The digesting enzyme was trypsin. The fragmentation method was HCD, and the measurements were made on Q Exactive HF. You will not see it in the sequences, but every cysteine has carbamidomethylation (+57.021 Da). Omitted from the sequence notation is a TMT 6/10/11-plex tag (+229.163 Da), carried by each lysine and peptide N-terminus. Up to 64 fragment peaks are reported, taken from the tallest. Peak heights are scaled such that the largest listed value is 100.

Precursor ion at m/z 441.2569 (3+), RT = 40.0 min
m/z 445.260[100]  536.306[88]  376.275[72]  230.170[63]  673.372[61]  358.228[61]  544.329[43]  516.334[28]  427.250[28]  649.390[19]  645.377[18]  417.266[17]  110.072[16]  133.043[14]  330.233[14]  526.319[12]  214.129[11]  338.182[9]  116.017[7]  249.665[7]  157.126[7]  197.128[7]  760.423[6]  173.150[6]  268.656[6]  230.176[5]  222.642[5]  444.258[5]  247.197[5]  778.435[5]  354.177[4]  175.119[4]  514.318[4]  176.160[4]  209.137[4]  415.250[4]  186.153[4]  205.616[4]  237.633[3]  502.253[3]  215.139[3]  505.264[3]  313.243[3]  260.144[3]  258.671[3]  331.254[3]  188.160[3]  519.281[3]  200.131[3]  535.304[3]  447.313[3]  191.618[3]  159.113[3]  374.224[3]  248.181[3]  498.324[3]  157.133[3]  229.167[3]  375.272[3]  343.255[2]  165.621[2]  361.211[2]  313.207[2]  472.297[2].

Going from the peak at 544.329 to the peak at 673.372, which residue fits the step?
The gap comes to 129.043. The residue that fits is glutamate (E), residue mass 129.043.

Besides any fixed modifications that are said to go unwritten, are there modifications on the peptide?
No, nothing to report.

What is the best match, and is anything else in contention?
* QSVELCK (prob. 99%)

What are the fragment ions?
m/z 376.275: y1+ +K
m/z 536.306: y2+ +C
m/z 268.656: y2++
m/z 649.390: y3+ +L
m/z 778.435: y4+ +E
m/z 358.228: b1+ +Q
m/z 445.260: b2+ +S
m/z 544.329: b3+ +V
m/z 673.372: b4+ +E
m/z 519.281: y2-NH3+
m/z 260.144: y2-NH3++
m/z 760.423: y4-H2O+
m/z 427.250: b2-H2O+
m/z 526.319: b3-H2O+
m/z 330.233: a1+
m/z 417.266: a2+
m/z 516.334: a3+
m/z 645.377: a4+
m/z 133.043: Imm-C(cam)
m/z 230.170: whole tag

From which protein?
Clathrin heavy chain 2 (CLTCL1, P53675), residues 1523 to 1529 (not unique: other genes encoding it, 1).

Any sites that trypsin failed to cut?
None.

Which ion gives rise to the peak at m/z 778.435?
m/z 778.435: y4+, the last 4 residues (ELCK), charge 1+.

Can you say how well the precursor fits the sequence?
The theoretical value, m/z 441.2565, yields a relative error of +0.9 ppm.